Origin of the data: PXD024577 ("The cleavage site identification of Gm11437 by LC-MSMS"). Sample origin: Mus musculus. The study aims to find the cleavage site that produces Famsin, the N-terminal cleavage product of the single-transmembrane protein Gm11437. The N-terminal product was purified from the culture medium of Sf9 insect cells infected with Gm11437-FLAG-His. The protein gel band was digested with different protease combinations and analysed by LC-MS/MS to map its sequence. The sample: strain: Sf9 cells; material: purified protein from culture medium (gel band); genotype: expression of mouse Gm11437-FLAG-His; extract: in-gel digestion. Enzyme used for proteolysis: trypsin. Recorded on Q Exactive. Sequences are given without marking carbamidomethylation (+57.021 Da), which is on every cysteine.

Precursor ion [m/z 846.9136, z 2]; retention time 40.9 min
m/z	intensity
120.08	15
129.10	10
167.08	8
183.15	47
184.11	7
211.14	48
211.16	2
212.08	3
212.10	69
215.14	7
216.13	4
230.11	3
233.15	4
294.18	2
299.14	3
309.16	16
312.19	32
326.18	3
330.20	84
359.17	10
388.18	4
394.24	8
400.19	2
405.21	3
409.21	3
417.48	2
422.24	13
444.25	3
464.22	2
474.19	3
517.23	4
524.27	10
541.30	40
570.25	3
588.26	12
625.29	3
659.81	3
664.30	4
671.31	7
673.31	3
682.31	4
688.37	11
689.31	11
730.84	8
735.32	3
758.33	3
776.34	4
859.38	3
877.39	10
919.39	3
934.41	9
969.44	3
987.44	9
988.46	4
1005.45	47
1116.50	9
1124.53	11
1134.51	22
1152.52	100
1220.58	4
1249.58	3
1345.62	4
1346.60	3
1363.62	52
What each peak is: imm. F 120.08 | internal PL-28 183.15 | internal PN-28 184.11 | internal PL 211.14 | internal PN 212.10 | y2-18 215.14 | b2 216.13 | internal TGA 230.11 | y2 233.15 | internal PNP 309.16 | y3-18 312.19 | y3 330.20 | internal FPN 359.17 | b4 388.18 | internal PNPL 422.24 | y4 444.25 | b5 517.23 | y5-17 524.27 | y5 541.30 | b6-18 570.25 | b6 588.26 | b13^2 625.29 | b7-18 671.31 | b14-18^2 673.31 | b14^2 682.31 | y6 688.37 | b7 689.31 | b15^2 730.84 | b8-18 758.33 | b8 776.34 | b9-18 859.38 | b9 877.39 | b10 934.41 | b11-18 987.44 | b11 1005.45 | a12 1124.53 | b12-18 1134.51 | b12 1152.52 | b14-17 1346.60 | b14 1363.62
Sequence: SKGDEATSTGAFPNPLT (99%)
Mods: none
Elemental formula: C72H113N19O28
Theoretical neutral mass: 1691.8002 Da
Mass error: +7.3 ppm
Bond coverage: 13 of 16
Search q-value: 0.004
From protein: Uncharacterized protein C17orf78 homolog (Gm11437, Q5QR91)
Observed mass: 1691.813 Da
Peptide ends: one end was not made by the enzyme
Stretches of unproven order: S1-K2, G3-D4, L16-T17